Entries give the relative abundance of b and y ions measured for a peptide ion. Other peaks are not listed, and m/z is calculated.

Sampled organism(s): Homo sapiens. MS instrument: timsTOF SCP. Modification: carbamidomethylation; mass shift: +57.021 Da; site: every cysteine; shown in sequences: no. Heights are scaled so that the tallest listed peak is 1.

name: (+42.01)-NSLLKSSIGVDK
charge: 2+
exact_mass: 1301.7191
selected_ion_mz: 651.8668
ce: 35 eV
Mz: [244.093,357.177,470.261,531.314,598.356,705.378,833.473,946.557,1156.621]
rel: [1.00,0.66,0.47,0.08,0.62,0.59,0.93,0.52,0.71]
ion: ["b2","b3","b4","y5","b5","y7","y8","y9","b11"]

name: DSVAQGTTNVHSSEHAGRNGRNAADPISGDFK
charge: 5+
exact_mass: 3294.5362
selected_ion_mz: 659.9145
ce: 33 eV
Mz: [294.181,302.135,373.172,409.208,501.230,553.262,558.252,567.775,763.398]
rel: [0.93,0.65,0.32,0.81,0.78,0.61,0.54,1.00,0.30]
ion: ["y2","b3","b4","y3","b5","y5","b6","y11²⁺","y7"]

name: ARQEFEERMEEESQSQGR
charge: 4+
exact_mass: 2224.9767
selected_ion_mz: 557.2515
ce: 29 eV
Mz: [360.199,447.231,485.247,575.290,632.315,653.796,662.322,718.317,782.838,791.364,826.354,890.384,890.400]
rel: [0.34,1.00,0.81,0.55,0.48,0.43,0.33,0.61,0.41,0.21,0.08,0.37,0.37]
ion: ["y3","y4","b4","y5","b5","b10²⁺","y6","b11²⁺","b12²⁺","y7","b13²⁺","b14²⁺","b7"]

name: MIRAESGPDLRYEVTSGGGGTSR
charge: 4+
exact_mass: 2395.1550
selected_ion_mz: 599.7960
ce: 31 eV
Mz: [239.124,262.151,339.662,363.199,401.233,420.220,472.270,477.242,534.263,591.284,601.313,613.819,678.317,688.345,745.366,759.872,779.364,809.406,859.930,898.432,957.446,960.468]
rel: [0.77,0.74,0.63,0.30,0.71,0.67,0.98,0.50,0.91,0.57,0.36,0.96,0.50,0.50,0.72,1.00,0.41,0.83,0.90,0.39,0.70,0.15]
ion: ["y5²⁺","y2","y8²⁺","y3","b3","y4","b4","y5","y6","y7","b5","b11²⁺","y8","b6","b7","b13²⁺","y9","b14²⁺","b15²⁺","y18²⁺","b9","b18²⁺"]